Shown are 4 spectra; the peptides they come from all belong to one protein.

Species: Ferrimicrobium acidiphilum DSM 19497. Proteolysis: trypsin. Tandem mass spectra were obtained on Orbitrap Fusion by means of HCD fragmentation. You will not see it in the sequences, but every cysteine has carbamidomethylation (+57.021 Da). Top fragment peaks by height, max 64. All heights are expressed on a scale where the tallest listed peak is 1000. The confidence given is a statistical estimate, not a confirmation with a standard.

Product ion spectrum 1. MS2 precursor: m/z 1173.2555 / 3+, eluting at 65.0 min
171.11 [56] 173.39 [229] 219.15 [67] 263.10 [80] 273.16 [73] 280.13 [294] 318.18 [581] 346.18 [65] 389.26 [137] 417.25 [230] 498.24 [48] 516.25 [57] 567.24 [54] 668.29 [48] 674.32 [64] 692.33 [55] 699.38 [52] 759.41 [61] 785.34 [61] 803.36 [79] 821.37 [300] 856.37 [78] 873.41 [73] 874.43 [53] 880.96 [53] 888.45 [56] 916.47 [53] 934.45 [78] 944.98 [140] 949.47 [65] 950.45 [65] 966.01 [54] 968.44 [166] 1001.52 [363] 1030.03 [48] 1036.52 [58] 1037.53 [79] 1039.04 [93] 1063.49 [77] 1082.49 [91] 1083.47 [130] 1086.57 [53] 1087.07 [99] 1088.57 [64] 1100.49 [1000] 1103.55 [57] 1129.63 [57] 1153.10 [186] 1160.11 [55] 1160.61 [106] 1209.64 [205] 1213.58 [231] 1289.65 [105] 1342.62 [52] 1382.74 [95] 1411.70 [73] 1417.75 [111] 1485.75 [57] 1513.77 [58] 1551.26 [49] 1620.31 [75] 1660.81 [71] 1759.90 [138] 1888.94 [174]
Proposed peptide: AVFVPNASYSGPVKPSLSQFVELPFTSTSAEFN
Confidence: 99%
Interpreted peaks: b2 = 171.11; y2-NH3 = 263.10; y2 = 280.13; b3 = 318.18; internal PFT = 346.18; a4 = 389.26; b4 = 417.25; y5 = 567.24; y6 = 668.29; b7 = 699.38; y8 = 856.37; b9 = 949.47; b20-H2O++ = 1030.03; b10 = 1036.52; b20++ = 1039.04; y10-H2O = 1082.49; y10-NH3 = 1083.47; b21++ = 1088.57; y10 = 1100.49; b22++ = 1153.10; b23++ = 1209.64; y11 = 1213.58; b13 = 1289.65; y12 = 1342.62; b14 = 1417.75; y29++ = 1551.26

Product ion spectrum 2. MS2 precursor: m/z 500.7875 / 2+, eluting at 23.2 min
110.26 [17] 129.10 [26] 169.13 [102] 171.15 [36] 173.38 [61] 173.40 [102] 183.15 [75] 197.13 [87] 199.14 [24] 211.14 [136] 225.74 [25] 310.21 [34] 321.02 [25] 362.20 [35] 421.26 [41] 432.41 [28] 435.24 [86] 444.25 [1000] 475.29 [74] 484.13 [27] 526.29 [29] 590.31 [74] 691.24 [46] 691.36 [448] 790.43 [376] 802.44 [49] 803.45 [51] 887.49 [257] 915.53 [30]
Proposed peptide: LPVTDLSQK
Confidence: 99%
Interpreted peaks: y1-H2O = 129.10; internal PV-CO = 169.13; a2 = 183.15; internal PV = 197.13; b2 = 211.14; b3 = 310.21; y3 = 362.20; y8-H2O++ = 435.24; y8++ = 444.25; y4 = 475.29; b5 = 526.29; y5 = 590.31; y6 = 691.36; y7 = 790.43; y8 = 887.49

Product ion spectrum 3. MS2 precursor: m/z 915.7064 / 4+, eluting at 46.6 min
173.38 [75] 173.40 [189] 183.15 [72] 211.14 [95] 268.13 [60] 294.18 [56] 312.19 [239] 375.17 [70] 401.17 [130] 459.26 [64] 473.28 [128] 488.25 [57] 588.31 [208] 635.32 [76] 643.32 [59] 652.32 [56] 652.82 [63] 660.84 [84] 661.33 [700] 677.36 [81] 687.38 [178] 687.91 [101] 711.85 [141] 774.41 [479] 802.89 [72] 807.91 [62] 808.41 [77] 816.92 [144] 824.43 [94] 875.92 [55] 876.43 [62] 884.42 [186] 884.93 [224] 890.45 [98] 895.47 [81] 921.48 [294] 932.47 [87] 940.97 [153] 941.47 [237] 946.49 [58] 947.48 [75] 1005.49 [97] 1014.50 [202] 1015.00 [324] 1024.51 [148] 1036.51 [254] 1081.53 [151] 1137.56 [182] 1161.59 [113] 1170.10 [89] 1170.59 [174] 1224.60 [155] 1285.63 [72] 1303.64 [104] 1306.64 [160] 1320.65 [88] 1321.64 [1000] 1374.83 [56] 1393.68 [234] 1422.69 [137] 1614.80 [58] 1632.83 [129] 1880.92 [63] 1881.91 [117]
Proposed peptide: VKGGTAYFAEGPGASPNYIFPLTPSTN[Deamidated]FSVDNLAR
Confidence: 99%
Interpreted peaks: b2-NH3 = 211.14; internal PLT-H2O = 294.18; internal PLT = 312.19; internal PNY = 375.17; internal PSTN[Deamidated] = 401.17; internal FPLT = 459.26; y4 = 473.28; internal PNYI = 488.25; y5 = 588.31; internal PNYIF = 635.32; y12-H2O++ = 652.32; y12-H2O++ iso1 = 652.82; y12++ = 661.33; b7 = 677.36; y6 = 687.38; y13++ = 711.85; y7 = 774.41; b17++ = 802.89; y15-H2O++ = 807.91; y15-NH3++ = 808.41; y15++ = 816.92; b8 = 824.43; b18-NH3++ = 875.92; b18++ = 884.42; b18++ iso1 = 884.93; y16++ = 890.45; b9 = 895.47; y8 = 921.48; b19-NH3++ = 932.47; b19++ = 940.97; b19++ iso1 = 941.47; b20-H2O++ = 1005.49; b20++ = 1014.50; b20++ iso1 = 1015.00; b10 = 1024.51; y9 = 1036.51; b11 = 1081.53; y10 = 1137.56; b23-NH3++ = 1161.59; b23++ = 1170.10; b23++ iso1 = 1170.59; y11 = 1224.60; y12-H2O = 1303.64; b14 = 1306.64; y12 = 1321.64; b15 = 1393.68; y13 = 1422.69; y15-H2O = 1614.80; y15 = 1632.83; b19 = 1880.92; b19 iso1 = 1881.91

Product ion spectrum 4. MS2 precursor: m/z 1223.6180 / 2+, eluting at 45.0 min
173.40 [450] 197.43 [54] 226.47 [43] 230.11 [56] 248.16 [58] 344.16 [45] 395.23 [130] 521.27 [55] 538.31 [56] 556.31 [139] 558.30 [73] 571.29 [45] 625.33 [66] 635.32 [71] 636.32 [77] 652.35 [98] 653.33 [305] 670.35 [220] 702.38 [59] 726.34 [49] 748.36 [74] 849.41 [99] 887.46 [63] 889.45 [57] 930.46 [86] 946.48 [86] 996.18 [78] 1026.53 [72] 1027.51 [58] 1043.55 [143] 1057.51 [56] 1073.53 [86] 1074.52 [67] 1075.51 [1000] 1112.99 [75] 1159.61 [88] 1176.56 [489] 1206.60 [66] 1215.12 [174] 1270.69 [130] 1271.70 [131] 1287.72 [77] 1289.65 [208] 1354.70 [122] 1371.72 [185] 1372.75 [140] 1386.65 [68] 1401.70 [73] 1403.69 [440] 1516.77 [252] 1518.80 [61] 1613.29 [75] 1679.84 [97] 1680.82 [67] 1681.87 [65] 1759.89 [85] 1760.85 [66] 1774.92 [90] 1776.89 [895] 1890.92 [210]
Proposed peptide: LGGVTQNPYLNLTPETW[Trp->Kynurenin]YFTK
Confidence: 90%
Interpreted peaks: internal TQ = 230.11; y2 = 248.16; internal TQN = 344.16; y3 = 395.23; b6-H2O = 538.31; b6 = 556.31; y4 = 558.30; y10-H2O++ = 636.32; b7-H2O = 652.35; b7-NH3 = 653.33; b7 = 670.35; y5 = 748.36; y6 = 849.41; b9 = 930.46; b10-NH3 = 1026.53; b10 = 1043.55; y8-H2O = 1057.51; y8 = 1075.51; y9 = 1176.56; precursor-NH3++ = 1215.12; b12 = 1270.69; b12 iso1 = 1271.70; y10 = 1289.65; b13-NH3 = 1354.70; b13 = 1371.72; y11-NH3 = 1386.65; y11 = 1403.69; y12 = 1516.77; y13 = 1679.84; b16-NH3 = 1681.87; y14-NH3 = 1759.89; y14 = 1776.89; y15 = 1890.92

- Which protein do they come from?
  Periplasmic oligopeptide-binding protein (oppA, A0A0D8FXN5).

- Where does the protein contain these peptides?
  VKGGTAYFAEGPGASPNYIFPLTPSTNFSVDNLAR (54-88), AVFVPNASYSGPVKPSLSQFVELPFTSTSAEFN (278-310), LPVTDLSQK (324-332), LGGVTQNPYLNLTPETWYFTK (606-626).

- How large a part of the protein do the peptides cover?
  98/626 residues (16%).